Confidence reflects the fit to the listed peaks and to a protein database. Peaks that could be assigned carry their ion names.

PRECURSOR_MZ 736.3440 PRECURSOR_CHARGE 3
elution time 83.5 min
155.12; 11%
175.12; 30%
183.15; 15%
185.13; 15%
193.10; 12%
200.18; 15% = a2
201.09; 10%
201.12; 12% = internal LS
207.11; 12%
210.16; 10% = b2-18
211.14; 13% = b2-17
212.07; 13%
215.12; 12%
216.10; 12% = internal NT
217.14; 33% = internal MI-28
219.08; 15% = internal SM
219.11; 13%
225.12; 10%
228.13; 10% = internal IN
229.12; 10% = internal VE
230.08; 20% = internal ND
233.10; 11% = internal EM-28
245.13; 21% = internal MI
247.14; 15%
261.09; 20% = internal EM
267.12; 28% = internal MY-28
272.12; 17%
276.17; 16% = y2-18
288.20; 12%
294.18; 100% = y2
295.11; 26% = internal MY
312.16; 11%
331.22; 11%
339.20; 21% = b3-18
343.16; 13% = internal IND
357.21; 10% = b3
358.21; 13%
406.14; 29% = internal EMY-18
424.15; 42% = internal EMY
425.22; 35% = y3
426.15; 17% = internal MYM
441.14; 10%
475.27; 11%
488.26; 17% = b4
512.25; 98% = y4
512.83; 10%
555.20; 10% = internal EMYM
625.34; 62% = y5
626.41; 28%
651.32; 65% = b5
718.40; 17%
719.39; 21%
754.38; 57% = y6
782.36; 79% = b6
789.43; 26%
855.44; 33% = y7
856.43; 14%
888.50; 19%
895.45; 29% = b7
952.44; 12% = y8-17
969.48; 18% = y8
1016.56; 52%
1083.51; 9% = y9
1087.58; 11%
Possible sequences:
1. KVEMYMINDNNTELSMFK: 99%
Monoisotopic mass: 2206.0108 Da
Error: -0.3 ppm
Intensity explained: 70%
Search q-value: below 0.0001
Taxon: Priestia megaterium
Precursor neutral mass: 2206.010 Da

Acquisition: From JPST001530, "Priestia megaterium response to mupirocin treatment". Taxon: Priestia megaterium NBRC 15308 = ATCC 14581. Sample conditions: strain: NBRC 15308 (ATCC 14581). Proteolysis: trypsin. What were the spectra measured on? Q Exactive.